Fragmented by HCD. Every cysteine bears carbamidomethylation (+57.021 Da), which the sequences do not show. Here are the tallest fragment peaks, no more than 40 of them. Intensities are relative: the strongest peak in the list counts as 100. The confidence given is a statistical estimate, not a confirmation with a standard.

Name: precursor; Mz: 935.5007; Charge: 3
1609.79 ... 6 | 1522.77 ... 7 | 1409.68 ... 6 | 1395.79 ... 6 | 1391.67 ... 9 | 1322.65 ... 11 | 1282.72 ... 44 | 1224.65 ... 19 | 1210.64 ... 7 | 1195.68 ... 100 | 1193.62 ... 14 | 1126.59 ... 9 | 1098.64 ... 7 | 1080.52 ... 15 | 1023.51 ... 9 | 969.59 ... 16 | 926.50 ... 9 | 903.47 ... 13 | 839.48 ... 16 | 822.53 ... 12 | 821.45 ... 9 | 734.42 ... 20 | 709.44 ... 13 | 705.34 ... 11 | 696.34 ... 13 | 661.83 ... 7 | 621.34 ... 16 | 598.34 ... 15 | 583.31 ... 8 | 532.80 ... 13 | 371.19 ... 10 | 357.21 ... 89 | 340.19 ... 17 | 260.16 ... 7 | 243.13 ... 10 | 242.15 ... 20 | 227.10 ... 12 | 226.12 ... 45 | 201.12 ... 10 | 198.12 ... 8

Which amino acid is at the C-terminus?
It is leucine or isoleucine (L/I).

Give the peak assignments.
y2: 260.16
y3: 357.21
y6: 709.44
y7: 822.53
y8: 969.59
y9: 1098.64
y10: 1195.68
y10++: 598.34
y11: 1282.72
y12: 1395.79
b2: 242.15
b3: 371.19
b5: 621.34
b6: 734.42
b7: 821.45
b9: 1023.51
b10: 1080.52
b11: 1193.62
b12: 1322.65
b12++: 661.83
b13: 1409.68
b13++: 705.34
b14: 1522.77
b15: 1609.79
b20++: 1126.59
b22++: 1224.65
y2-NH3: 243.13
y3-NH3: 340.19
b13-H2O: 1391.67
b13-H2O++: 696.34
PQ-CO internal: 198.12
LS internal: 201.12
PQ internal: 226.12
PE internal: 227.10

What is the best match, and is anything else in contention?
1. LQELHLSSN(deam)GLESLSPEFLRPVPQL, probability 0.99